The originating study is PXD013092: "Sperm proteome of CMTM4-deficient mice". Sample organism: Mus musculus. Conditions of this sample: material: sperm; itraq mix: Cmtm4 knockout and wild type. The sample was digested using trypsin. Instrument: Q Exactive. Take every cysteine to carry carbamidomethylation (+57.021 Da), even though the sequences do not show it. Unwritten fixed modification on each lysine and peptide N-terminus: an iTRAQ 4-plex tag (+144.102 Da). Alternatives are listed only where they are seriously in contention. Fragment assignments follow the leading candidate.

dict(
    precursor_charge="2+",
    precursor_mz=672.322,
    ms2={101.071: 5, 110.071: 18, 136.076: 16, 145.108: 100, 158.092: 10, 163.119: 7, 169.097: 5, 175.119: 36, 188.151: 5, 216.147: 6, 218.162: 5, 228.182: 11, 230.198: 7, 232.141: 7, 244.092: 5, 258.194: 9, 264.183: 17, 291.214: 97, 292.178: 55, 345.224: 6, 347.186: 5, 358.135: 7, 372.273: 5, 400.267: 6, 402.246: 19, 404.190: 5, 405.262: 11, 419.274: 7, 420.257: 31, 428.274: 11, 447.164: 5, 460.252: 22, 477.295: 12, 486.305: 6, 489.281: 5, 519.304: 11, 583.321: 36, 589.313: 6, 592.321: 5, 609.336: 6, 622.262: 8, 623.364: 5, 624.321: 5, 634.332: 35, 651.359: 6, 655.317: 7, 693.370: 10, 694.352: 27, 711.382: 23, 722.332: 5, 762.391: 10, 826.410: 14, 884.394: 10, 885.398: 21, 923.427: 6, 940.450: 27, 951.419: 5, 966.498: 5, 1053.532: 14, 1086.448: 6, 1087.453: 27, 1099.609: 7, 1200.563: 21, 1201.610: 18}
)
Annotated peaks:
y1	175.119
y5	622.262
y7	884.394
y9	1086.448
b1	258.194
b2	345.224
b3	460.252
y1-NH3	158.092
y3-NH3	447.164
a1	230.198
immonium Y	136.076
tag ion	145.108
Likeliest peptide: ISDYVGTCER
Chance of being right: 90%
Modified residues: only the fixed ones; Calculated mass: 1342.6309 Da; Protein's organism: Mus musculus; Measured neutral mass: 1342.629 Da; Residues the ladder does not order: Y4-V5, G6-E9